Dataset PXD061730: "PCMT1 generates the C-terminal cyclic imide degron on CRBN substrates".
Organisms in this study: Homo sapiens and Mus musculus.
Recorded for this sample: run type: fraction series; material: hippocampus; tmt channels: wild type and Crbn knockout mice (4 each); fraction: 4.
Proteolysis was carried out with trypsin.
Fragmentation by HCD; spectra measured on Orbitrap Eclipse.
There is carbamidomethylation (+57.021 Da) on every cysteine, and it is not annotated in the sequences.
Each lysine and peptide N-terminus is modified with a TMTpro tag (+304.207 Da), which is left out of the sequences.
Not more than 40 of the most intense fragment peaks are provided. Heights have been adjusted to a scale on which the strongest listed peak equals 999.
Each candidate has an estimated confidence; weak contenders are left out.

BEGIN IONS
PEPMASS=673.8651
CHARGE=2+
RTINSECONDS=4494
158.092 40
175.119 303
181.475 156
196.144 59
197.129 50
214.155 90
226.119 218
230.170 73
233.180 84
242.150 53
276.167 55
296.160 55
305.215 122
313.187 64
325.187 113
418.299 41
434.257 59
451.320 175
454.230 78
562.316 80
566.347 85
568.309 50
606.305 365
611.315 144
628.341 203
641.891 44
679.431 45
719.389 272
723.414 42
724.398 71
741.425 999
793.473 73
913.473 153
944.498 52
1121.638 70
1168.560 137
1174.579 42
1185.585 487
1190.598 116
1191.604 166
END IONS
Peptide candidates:
* EGDLPQVER, confident, 99%
Mods: only the fixed ones | Chemical formula: C51[13C]7H96N14[15N]2O20 | Calculated mass: 1345.7162 Da | Mass error: -0.4 ppm | Intensity explained: 58% | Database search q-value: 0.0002 | Neutral mass: 1345.716 Da | Residues the ladder does not order: G2-D3, P5-Q6, V7-E8
Peak assignments:
175.12  y1
628.34  y5
741.43  y6
913.47  y8
434.26  b1
606.31  b3
719.39  b4
944.50  b6
158.09  y1-NH3
611.32  y5-NH3
723.41  y6-H2O
724.40  y6-NH3
226.12  int(PQ)
325.19  int(PQV)
454.23  int(DLPQ)
305.22  tag ion